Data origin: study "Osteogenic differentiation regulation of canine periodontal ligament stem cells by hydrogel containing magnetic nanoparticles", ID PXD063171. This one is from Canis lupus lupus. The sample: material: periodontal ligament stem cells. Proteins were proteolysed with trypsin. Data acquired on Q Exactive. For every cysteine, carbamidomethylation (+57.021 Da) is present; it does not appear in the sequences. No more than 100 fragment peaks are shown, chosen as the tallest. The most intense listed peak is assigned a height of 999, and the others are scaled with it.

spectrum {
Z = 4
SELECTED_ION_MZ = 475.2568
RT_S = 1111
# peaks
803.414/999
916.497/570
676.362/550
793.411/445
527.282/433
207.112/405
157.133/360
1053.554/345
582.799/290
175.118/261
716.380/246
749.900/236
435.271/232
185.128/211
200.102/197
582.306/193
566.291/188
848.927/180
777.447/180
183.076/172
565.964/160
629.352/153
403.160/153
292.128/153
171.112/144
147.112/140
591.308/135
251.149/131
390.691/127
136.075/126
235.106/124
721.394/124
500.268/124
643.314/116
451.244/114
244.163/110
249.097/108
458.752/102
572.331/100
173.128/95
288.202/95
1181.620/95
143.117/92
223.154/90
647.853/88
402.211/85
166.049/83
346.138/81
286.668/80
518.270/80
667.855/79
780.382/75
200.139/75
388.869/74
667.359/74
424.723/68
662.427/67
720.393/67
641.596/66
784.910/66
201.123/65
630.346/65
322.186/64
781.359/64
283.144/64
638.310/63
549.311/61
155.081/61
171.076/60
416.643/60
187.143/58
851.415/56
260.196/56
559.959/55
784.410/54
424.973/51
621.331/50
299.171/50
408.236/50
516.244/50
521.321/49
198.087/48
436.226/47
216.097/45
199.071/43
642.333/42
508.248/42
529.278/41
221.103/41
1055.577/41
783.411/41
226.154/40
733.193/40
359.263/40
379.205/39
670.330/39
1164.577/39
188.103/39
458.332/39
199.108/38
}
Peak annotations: 175.118 y1; 288.202 y2; 435.271 y3; 572.331 y4; 286.668 y4(2+); 629.352 y5; 716.380 y6; 803.414 y7; 402.211 y7(2+); 916.497 y8; 458.752 y8(2+); 1053.554 y9; 527.282 y9(2+); 1181.620 y10; 591.308 y10(2+); 647.853 y11(2+); 676.362 y12(2+); 451.244 y12(3+); 749.900 y13(2+); 500.268 y13(3+); 793.411 y14(2+); 529.278 y14(3+); 185.128 b2; 1164.577 y10-17; 582.306 y10-18(2+); 582.799 y10-17(2+); 667.359 y12-18(2+); 667.855 y12-17(2+); 784.410 y14-18(2+); 848.927 y15-17(2+); 157.133 a2; 143.117 int(GL-28); 171.112 int(GL); 173.128 int(LS-28); 188.103 int(QS-28); 198.087 int(QS-18); 200.102 int(AQ); 201.123 int(LS); 207.112 int(SF-28); 216.097 int(QS); 223.154 int(HL-28); 235.106 int(SF); 251.149 int(HL); 292.128 int(SFG); 299.171 int(GLQ); 379.205 int(LQH); 436.226 int(GLQH); 784.910 y14-18(2+) M+1
Call: IAQSFGLQHLSSGHFLR
Est. probability: 0.99
PTMs: none
Error: +1.2 ppm
Explained intensity: 69%
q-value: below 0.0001
Protein: Adenylate kinase 4, mitochondrial (AK4, A0A8C0M9K4)
Residues: 25-41
Order not fixed by the main ion series: I1-A2